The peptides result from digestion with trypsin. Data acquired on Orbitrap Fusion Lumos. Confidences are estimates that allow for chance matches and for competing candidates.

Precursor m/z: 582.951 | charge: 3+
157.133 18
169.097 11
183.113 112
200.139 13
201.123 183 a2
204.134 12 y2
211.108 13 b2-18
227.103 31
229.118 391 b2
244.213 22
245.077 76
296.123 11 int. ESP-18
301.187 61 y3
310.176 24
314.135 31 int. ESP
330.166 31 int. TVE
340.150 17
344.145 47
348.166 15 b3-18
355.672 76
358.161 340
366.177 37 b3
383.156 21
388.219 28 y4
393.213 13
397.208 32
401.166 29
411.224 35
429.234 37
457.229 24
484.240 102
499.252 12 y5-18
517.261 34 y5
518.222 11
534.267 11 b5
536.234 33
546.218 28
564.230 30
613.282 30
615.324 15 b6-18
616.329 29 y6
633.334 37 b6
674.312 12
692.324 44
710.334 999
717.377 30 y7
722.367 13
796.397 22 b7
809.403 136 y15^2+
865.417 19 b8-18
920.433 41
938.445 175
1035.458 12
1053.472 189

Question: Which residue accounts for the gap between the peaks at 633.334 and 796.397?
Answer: Here the gap is 163.063, a match for tyrosine (Y) with its residue mass of 163.063.

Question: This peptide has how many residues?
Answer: Residues: 16.

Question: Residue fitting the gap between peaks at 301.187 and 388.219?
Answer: Here the gap is 87.032, a match for serine (S) with its residue mass of 87.032.

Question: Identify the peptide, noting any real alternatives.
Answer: EVHPAVYSM(+15.99)TVESPGK
Probability: 99%
Lower-ranked matches: n/a
Probably mixed in: LDEVPESSYK, charge 2, m/z 583.78; its peaks: y2 at 310.18, b3 at 358.16, y3 at 397.21, b4 at 457.23, y4 at 484.24, y5 at 613.28, y6 at 710.33, y8 at 938.45, y9 at 1053.47